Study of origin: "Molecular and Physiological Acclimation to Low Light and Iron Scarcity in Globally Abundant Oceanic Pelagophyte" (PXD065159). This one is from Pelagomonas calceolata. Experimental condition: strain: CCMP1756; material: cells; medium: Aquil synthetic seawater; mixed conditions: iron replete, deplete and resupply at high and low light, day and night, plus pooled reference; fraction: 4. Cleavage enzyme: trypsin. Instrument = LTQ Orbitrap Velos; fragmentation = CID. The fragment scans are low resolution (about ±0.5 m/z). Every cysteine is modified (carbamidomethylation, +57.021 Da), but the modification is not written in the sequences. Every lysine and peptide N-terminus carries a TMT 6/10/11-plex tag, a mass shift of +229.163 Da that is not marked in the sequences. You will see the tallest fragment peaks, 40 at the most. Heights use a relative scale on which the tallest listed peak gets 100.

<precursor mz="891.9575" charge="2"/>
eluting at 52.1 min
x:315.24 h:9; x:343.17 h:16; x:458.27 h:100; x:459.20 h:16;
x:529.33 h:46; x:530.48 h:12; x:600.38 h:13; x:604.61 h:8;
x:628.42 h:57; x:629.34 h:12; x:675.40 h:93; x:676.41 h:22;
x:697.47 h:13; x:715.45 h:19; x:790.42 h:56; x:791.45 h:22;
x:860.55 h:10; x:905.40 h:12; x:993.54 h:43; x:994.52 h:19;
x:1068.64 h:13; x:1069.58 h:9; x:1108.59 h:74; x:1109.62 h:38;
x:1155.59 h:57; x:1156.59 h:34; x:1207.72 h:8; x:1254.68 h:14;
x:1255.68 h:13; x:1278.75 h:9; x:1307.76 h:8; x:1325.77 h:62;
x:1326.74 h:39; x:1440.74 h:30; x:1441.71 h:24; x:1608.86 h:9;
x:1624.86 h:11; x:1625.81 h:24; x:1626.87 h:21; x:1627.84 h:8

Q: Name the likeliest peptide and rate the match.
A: IDAVSYDDVASTAAR, 99%

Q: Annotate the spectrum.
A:
| m/z | ion |
|---|---|
| 675.40 | y7 |
| 790.42 | y8 |
| 905.40 | y9 |
| 1068.64 | y10 |
| 1155.59 | y11 |
| 1254.68 | y12 |
| 1325.77 | y13 |
| 1440.74 | y14 |
| 343.17 | b1 |
| 458.27 | b2 |
| 529.33 | b3 |
| 628.42 | b4 |
| 715.45 | b5 |
| 993.54 | b7 |
| 1108.59 | b8 |
| 1207.72 | b9 |
| 1278.75 | b10 |
| 1608.86 | b14 |
| 697.47 | b5-H2O |
| 860.55 | b6-H2O |
| 315.24 | a1 |
| 600.38 | a4 |
| 459.20 | b2 iso1 |
| 530.48 | b3 iso1 |
| 629.34 | b4 iso1 |
| 676.41 | y7 iso1 |
| 791.45 | y8 iso1 |
| 994.52 | b7 iso1 |
| 1069.58 | y10 iso1 |
| 1109.62 | b8 iso1 |
| 1156.59 | y11 iso1 |
| 1255.68 | y12 iso1 |
| 1326.74 | y13 iso1 |
| 1441.71 | y14 iso1 |

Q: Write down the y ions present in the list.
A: y7, y8, y9, y10, y11, y12, y13 and y14.

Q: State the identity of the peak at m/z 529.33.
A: The signal at m/z 529.33 corresponds to b3, namely the first 3 residues (IDA), charge 1+.

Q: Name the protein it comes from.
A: Mitochondrial-processing peptidase subunit beta (PCAL00307_LOCUS21977, A0A7S4A822), residues 420 to 434.

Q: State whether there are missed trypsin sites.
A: Missed cleavages: none.